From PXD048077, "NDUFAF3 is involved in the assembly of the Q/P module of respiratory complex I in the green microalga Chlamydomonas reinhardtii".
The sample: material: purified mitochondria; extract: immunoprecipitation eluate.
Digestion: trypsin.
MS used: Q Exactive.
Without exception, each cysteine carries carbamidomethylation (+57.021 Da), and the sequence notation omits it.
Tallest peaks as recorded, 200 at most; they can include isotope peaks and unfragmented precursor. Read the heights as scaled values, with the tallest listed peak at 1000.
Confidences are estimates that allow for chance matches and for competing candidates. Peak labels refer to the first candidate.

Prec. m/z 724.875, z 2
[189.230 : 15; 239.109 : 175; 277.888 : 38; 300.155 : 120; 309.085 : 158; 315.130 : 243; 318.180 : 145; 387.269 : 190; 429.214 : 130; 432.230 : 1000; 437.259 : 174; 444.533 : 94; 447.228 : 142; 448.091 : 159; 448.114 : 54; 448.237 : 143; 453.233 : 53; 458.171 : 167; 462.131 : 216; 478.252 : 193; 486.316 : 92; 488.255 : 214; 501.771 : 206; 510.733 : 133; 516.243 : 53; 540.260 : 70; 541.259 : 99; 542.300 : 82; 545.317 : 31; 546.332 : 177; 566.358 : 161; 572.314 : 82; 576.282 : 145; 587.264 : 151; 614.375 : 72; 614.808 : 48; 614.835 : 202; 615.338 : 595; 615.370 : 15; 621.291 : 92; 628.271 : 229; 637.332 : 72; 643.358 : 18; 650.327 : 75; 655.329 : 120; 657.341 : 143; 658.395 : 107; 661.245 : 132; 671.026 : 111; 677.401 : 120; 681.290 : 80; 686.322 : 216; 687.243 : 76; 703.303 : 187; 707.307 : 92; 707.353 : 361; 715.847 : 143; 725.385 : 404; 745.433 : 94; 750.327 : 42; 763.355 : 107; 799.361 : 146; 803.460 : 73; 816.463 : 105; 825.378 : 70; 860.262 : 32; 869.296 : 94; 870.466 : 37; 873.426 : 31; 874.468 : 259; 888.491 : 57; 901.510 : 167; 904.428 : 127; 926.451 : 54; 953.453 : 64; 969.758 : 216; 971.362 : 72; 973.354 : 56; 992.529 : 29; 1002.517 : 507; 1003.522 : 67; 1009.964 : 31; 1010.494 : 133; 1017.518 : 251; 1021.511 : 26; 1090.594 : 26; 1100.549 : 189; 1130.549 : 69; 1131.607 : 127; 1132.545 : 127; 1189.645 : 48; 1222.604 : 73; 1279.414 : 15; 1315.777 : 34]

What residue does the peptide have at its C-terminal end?
K, that is, lysine.

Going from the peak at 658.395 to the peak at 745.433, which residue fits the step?
The residue matching the gap of 87.038 is serine (S), residue mass 87.032.

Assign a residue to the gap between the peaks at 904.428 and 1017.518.
Delta = 113.090; match: leucine or isoleucine (L/I) (residue mass 113.084).

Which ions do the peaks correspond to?
432.230 [y4], 545.317 [y5 +I], 658.395 [y6 +L], 745.433 [y7 +S], 874.468 [y8 +E], 1002.517 [y10 +GA], 501.771 [y10²⁺], 318.180 [b3 +FGL], 447.228 [b4 +E], 904.428 [b9], 1017.518 [b10 +I], 429.214 [b4-H2O], 686.322 [b7-H2O], 300.155 [GLE internal], 1003.522 [y10 M+1]

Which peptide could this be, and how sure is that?
FGLEGAESLIPGMK
Estimated confidence: confident, 99%

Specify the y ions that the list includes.
y4, y5, y6, y7, y8 and y10.

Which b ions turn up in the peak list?
b3, b4, b9 and b10.